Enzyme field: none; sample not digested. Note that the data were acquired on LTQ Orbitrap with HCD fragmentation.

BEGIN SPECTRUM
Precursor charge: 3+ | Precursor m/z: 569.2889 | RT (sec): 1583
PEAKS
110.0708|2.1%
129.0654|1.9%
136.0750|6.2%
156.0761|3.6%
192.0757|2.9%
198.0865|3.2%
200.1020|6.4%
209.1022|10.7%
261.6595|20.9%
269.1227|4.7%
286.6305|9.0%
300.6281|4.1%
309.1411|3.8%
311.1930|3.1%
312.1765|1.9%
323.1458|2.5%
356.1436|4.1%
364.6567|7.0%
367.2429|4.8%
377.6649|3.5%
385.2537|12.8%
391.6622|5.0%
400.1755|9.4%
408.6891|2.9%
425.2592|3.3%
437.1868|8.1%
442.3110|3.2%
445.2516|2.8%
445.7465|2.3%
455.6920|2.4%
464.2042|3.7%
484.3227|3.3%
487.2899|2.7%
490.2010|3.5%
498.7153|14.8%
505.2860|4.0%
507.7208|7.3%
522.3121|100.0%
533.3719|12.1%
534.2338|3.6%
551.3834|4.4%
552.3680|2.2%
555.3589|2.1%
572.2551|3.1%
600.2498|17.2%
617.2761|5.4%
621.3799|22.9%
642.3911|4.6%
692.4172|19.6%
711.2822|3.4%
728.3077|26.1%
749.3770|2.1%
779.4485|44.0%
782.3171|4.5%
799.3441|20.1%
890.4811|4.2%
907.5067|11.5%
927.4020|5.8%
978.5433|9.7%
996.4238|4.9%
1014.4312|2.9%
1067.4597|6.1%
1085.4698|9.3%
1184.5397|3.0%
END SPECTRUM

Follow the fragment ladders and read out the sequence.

For the precursor at m/z 569.2889 in charge state 3+, the neutral mass is 1704.845 Da.

Starting from water plus a proton (19.018), the y series reads from the C-terminus:
y1 156.0761: +137.0583 = H
y2 312.1765: +156.1004 = R
y3 425.2592: +113.0827 = L/I
y4 522.3121: +97.0529 = P
y5 621.3799: +99.0678 = V
y6 692.4172: +71.0373 = A
y7 779.4485: +87.0313 = S
y8 907.5067: +128.0582 = Q
y9 978.5433: +71.0366 = A
Step from the last y ion to MH+: 727.31 = a gap, left open

b ladder, read from the N-terminal end, beginning with a proton (1.007):
b2 209.1022: +208.0949 = a gap consistent with A + H
b3 323.1458: +114.0436 = N
b4 437.1868: +114.0410 = N
b5 600.2498: +163.0630 = Y
b6 728.3077: +128.0579 = Q
b7 799.3441: +71.0364 = A
b8 927.4020: +128.0579 = Q
b9 1014.4312: +87.0292 = S
b10 1085.4698: +71.0386 = A
b11 1184.5397: +99.0699 = V

These singly charged ions give only part of the sequence: [gap 208.0949]NNYQAQSAVPLRH. L is written for L/I.

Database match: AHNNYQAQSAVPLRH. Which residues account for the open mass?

208.0949 Da is AH, whose residues add up to 208.096.
Peptide mass: 1704.844 Da (calculated).

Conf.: 0.99
Assigned peaks: 110.0708 -> H immonium | 136.0750 -> Y immonium | 156.0761 -> y1 | 200.1020 -> int. QA | 209.1022 -> b2 | 261.6595 -> y4++ | 300.6281 -> b5++ | 311.1930 -> y5++ | 312.1765 -> y2 | 323.1458 -> b3 | 356.1436 -> b6-NH3++ | 364.6567 -> b6++ | 367.2429 -> int. PLR | 391.6622 -> b7-NH3++ | 400.1755 -> b7++ | 425.2592 -> y3 | 437.1868 -> b4 | 445.2516 -> y8-H2O++ | 445.7465 -> y8-NH3++ | 455.6920 -> b8-NH3++ | 464.2042 -> b8++ | 498.7153 -> b9-H2O++ | 505.2860 -> y4-NH3 | 507.7208 -> b9++ | 522.3121 -> y4 | 534.2338 -> b10-H2O++ | 572.2551 -> a5 | 600.2498 -> b5 | 621.3799 -> y5 | 692.4172 -> y6 | 711.2822 -> b6-NH3 | 728.3077 -> b6 | 749.3770 -> y13++ | 779.4485 -> y7 | 782.3171 -> b7-NH3 | 799.3441 -> b7 | 890.4811 -> y8-NH3 | 907.5067 -> y8 | 927.4020 -> b8 | 978.5433 -> y9 | 996.4238 -> b9-H2O | 1014.4312 -> b9 | 1067.4597 -> b10-H2O | 1085.4698 -> b10 | 1184.5397 -> b11